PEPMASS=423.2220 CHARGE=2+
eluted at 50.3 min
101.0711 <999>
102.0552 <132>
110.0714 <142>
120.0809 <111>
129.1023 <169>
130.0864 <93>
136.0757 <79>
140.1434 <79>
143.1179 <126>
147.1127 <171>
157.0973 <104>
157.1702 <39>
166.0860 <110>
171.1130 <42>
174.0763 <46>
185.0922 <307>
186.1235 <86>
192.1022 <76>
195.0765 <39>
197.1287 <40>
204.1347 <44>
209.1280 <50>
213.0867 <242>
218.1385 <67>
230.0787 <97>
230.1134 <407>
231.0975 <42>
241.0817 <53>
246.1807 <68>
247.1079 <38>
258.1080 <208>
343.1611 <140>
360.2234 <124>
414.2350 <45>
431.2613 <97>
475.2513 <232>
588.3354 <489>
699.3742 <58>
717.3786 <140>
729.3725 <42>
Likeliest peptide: [+57.0215]-AEIDNVK
Confidence: 75%
Interpreted peaks:
* 101.07 = a1
* 102.06 = imm. E
* 129.10 = y1-H2O
* 130.09 = y1-NH3
* 147.11 = y1
* 230.08 = int(DN)
* 230.11 = a2
* 246.18 = y2
* 258.11 = b2
* 343.16 = int(IDN)
* 360.22 = y3
* 475.25 = y4
* 588.34 = y5
* 717.38 = y6

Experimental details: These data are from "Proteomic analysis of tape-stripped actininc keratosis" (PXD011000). The origin of the sample is Homo sapiens. Sample conditions: material: skin stratum corneum (tape strip); clinical group: normal skin. Protein digestion was performed with trypsin. Mass spectrometer: Q Exactive. Fragmentation method: HCD.